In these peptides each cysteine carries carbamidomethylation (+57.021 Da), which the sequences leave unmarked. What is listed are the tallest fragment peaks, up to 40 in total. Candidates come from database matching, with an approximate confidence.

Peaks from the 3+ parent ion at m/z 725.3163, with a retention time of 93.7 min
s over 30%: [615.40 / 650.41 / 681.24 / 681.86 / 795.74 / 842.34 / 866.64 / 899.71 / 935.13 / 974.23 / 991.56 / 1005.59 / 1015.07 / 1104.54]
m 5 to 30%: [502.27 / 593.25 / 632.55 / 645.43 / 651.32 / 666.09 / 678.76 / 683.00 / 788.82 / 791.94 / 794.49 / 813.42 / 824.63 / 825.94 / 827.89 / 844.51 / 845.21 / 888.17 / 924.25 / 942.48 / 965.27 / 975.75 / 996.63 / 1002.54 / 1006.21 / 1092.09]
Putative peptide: AACAQLNDFLQEYGTQGCQ
Confidence: 99%
Molecular formula: C90H136N26O33S2 | Matched intensity: 36% | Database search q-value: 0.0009 | Precursor neutral mass: 2172.927 Da
Fragment matches:
m/z 502.27: b(5)
m/z 593.25: y(5)
m/z 615.40: b(6)
m/z 650.41: y(6)
m/z 651.32: y(6) M+1
m/z 681.24: b(12)^2+
m/z 813.42: y(7)
m/z 842.34: b(15)^2+
m/z 844.51: b(8)
m/z 942.48: y(8)
m/z 991.56: b(9)
m/z 1005.59: b(18)-H2O^2+
m/z 1104.54: b(10)

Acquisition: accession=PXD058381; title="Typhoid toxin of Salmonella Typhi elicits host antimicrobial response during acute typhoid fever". Source organism: Homo sapiens. Plasma proteomics of human participants challenged with wild-type toxigenic or toxin-negative Salmonella Typhi, compared with uninfected baseline samples. The study asks which host proteins are released in response to typhoid toxin during bacteraemia. Sample details: material: blood plasma, immunodepleted of 14 abundant proteins. The proteins had been digested by trypsin. The peptide ions were fragmented by CID; the mass spectrometer was LTQ Orbitrap Elite. Fragment tolerance: 0.5 m/z.